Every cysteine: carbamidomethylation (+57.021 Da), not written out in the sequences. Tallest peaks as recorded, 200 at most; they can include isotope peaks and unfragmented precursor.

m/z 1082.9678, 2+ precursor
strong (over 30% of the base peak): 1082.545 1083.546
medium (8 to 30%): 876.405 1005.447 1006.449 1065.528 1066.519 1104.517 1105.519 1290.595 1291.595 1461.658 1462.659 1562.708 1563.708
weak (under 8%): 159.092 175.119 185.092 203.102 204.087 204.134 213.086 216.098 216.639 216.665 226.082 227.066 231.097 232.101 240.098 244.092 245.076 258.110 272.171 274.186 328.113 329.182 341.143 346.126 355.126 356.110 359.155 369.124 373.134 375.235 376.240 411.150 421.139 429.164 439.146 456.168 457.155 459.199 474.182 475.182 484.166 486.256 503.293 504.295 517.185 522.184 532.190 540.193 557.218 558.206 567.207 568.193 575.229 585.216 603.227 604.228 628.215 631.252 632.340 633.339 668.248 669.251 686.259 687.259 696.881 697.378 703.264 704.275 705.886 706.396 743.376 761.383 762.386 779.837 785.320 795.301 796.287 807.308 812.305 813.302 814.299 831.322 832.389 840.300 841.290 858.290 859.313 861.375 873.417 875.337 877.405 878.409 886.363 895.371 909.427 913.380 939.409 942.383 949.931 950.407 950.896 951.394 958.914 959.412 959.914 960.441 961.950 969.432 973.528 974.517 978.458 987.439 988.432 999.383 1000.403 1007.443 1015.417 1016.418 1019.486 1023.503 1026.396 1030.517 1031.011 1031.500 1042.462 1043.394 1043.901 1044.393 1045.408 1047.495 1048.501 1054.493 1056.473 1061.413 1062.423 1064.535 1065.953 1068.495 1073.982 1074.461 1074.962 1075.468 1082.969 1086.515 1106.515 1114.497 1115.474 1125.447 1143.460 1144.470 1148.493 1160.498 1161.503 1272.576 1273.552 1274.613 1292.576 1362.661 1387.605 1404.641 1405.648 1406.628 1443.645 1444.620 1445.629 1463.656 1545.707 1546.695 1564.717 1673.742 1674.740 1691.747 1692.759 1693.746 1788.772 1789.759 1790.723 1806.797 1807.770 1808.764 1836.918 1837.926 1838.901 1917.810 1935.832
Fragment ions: 1005.447 is y8, 1104.517 is y9, 1461.658 is y12, 1290.595 is y10, 1562.708 is y13, 1462.659 is y12 13C, 1105.519 is y9 13C, 876.405 is y7, 1006.449 is y8 13C, 1563.708 is y13 13C, 1291.595 is y10 13C, 1404.641 is y11, 761.383 is y6, 175.119 is y1, 474.182 is b4, 503.293 is y4, 231.097 is b2, 632.340 is y5, 1405.648 is y11 13C, 877.405 is y7 13C, 1074.962 is p-17^2 13C, 375.235 is y3, 1061.413 is b9, 203.102 is a2, 244.092 is int. QD, 1691.747 is y14, 359.155 is b3, 373.134 is int. EQD, 1074.461 is p-17^2, 603.227 is b5, 987.439 is y8-18, 1463.656 is y12 13C2, 1692.759 is y14 13C, 1564.717 is y13 13C2, 1082.969 is p^2, 1106.515 is y9 13C2, 762.386 is y6 13C, 958.914 is y16-18^2, 585.216 is b5-18, 457.155 is b4-17, 274.186 is y2, 1044.393 is b9-17, 959.412 is y16-18^2 13C, 1444.620 is y12-17, 456.168 is b4-18, 686.259 is b6-18, 1062.423 is b9 13C, 959.914 is y16-18^2 13C2, 875.337 is b8, 704.275 is b6, 1143.460 is b10-17, 355.126 is int. EQD-18, 1075.468 is p-17^2 13C2, 216.098 is int. QD-28, 475.182 is b4 13C, 346.126 is int. DET, 1387.605 is y11-17, 633.339 is y5 13C, 504.295 is y4 13C, 1674.740 is y14-18 13C, 1272.576 is y10-18, 245.076 is int. DE, 1144.470 is b10-17 13C, 213.086 is b2-18, 341.143 is b3-18, 1445.629 is y12-17 13C, 1673.742 is y14-18, 329.182 is int. QTV, 328.113 is int. DET-18, 1917.810 is y16-17, 227.066 is int. DE-18, 575.229 is a5, 240.098 is int. EQ-18, 604.228 is b5 13C, 687.259 is b6-18 13C, 376.240 is y3 13C, 878.409 is y7 13C2, 1443.645 is y12-18, 1086.515 is y9-18, 895.371 is y15-17^2, 159.092 is W immonium, 1788.772 is y15-18, 459.199 is int. TGNW, 258.110 is int. EQ, 232.101 is b2 13C
Ranking:
  TEQDETGNWVEDEEQTVR - near certain
Elemental formula: C88H133N25O39; Calculated monoisotopic mass: 2163.9192 Da; Precursor mass error: +0.8 ppm; Explained intensity: 52%; Source protein: Dihydropyrimidine dehydrogenase [NADP(+)] (Dpyd, Q8CHR6); Residues: 411-428; Measured neutral mass: 2163.921 Da; Order not fixed by the main ion series: T1-E2

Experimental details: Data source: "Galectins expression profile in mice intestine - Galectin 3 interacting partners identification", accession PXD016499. Organism: Mus musculus. The sample: strain: C57BL/6; material: jejunum enterocytes. The digestion used trypsin. Peptides were fragmented with HCD.